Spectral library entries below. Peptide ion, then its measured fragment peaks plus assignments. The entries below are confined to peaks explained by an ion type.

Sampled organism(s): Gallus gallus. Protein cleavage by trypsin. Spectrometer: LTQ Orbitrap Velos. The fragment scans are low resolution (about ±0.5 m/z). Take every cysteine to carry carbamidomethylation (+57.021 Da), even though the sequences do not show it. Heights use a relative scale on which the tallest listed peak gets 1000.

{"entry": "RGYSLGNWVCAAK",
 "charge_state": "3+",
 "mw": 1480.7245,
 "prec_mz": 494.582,
 "MZ": [159.0, 289.1, 374.8, 377.4, 425.0, 432.3, 449.2, 450.1, 464.1, 467.9, 517.5, 548.3, 549.5, 577.4, 578.4, 634.5, 668.5, 734.6, 735.6, 748.5, 749.5, 934.7],
 "i": [118, 86, 118, 84, 199, 260, 777, 206, 595, 805, 289, 1000, 287, 313, 144, 194, 442, 221, 83, 290, 102, 87],
 "ion": ["W immonium", "y(3)+ or b(5)++", "b(7)++", "b(3)+", "y(7)++", "y(4)-NH3+", "y(4)+", "y(4)+ M+1", "b(4)+", "b(8)++", "b(9)++", "y(5)+", "y(5)+ M+1", "b(5)+", "b(5)+ M+1", "b(6)+", "b(12)++", "y(6)+", "y(6)+ M+1", "b(7)+", "b(7)+ M+1", "b(8)+"]}
ID confidence: near certain

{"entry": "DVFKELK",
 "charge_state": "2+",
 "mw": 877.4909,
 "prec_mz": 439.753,
 "MZ": [129.0, 147.0, 187.0, 215.0, 242.1, 260.2, 332.8, 362.1, 371.2, 382.3, 389.3, 490.3, 491.3, 499.3, 517.4, 518.3, 601.3, 619.3, 620.5, 646.5, 664.5, 665.5, 732.4],
 "i": [103, 117, 684, 177, 107, 696, 353, 59, 129, 489, 114, 125, 44, 67, 287, 123, 218, 643, 195, 111, 1000, 408, 103],
 "ion": ["y(1)-H2O+", "y(1)+", "a(2)+", "b(2)+", "y(2)-H2O+", "y(2)+", "y(5)++", "b(3)+", "y(3)-H2O+", "y(6)++", "y(3)+", "b(4)+", "b(4)+ M+1", "y(4)-H2O+", "y(4)+", "y(4)+ M+1", "b(5)-H2O+", "b(5)+", "b(5)+ M+1", "y(5)-H2O+", "y(5)+", "y(5)+ M+1", "b(6)+"]}
ID confidence: near certain